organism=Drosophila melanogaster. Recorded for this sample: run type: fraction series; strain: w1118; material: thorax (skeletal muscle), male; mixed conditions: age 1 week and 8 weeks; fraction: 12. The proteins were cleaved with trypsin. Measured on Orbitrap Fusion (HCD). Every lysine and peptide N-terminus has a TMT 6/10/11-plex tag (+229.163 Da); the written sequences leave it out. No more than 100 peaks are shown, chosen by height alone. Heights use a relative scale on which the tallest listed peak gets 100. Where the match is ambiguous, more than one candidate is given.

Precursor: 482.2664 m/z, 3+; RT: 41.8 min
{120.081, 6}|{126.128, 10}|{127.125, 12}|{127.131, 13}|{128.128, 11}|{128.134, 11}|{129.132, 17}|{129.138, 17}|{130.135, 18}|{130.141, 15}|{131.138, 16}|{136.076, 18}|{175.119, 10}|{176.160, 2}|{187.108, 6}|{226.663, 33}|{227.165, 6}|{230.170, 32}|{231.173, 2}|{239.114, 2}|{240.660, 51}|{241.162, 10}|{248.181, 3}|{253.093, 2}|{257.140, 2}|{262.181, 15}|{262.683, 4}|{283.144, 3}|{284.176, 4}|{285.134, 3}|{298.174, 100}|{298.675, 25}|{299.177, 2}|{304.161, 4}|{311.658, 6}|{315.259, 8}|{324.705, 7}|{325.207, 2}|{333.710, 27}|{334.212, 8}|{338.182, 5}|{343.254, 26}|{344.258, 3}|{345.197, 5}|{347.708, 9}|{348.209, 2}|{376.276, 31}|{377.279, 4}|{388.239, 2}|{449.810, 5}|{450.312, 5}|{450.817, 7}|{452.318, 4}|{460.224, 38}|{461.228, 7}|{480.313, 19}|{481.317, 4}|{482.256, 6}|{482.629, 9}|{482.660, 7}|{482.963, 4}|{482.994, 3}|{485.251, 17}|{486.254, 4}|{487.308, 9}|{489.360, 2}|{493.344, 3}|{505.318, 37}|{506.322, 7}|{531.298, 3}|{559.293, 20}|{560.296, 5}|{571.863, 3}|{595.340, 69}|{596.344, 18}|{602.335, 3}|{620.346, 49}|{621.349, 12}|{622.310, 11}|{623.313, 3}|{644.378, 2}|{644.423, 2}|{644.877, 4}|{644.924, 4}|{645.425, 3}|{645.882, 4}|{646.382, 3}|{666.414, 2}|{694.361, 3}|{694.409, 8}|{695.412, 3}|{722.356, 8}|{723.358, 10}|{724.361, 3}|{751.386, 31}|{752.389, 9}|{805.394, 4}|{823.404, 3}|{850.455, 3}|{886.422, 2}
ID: LHDVMDEK
Conf.: confident
Other possibilities: none close
Modified residues: only the fixed ones
Calculated monoisotopic mass: 1443.7797 Da
Error: -1.6 ppm
Share of listed intensity explained: 65%
Bonds covered: 7 of 7
Order not shown by the fragments: none
Labelled peaks:
m/z 298.174: b3 2+
m/z 595.340: b3
m/z 240.660: b2 2+
m/z 620.346: y3
m/z 505.318: y2
m/z 230.170: tag ion
m/z 751.386: y4
m/z 376.276: y1
m/z 343.254: b1
m/z 298.675: b3 2+ 13C
m/z 480.313: b2
m/z 130.135: tag reporter
m/z 596.344: b3 13C
m/z 129.138: tag reporter
m/z 129.132: tag reporter
m/z 131.138: tag reporter
m/z 130.141: tag reporter
m/z 127.131: tag reporter
m/z 621.349: y3 13C
m/z 127.125: tag reporter
m/z 128.134: tag reporter
m/z 128.128: tag reporter
m/z 126.128: tag reporter
m/z 241.162: b2 2+ 13C
m/z 752.389: y4 13C
m/z 347.708: b4 2+
m/z 487.308: y2-H2O
m/z 315.259: a1
m/z 694.409: b4
m/z 506.322: y2 13C
m/z 452.318: a2
m/z 377.279: y1 13C
m/z 481.317: b2 13C
m/z 850.455: y5
m/z 344.258: b1 13C
m/z 602.335: y3-H2O
m/z 695.412: b4 13C
m/z 348.209: b4 2+ 13C
m/z 253.093: internal-HD
m/z 666.414: a4
m/z 231.173: tag ion 13C
m/z 299.177: b3 2+ 13C2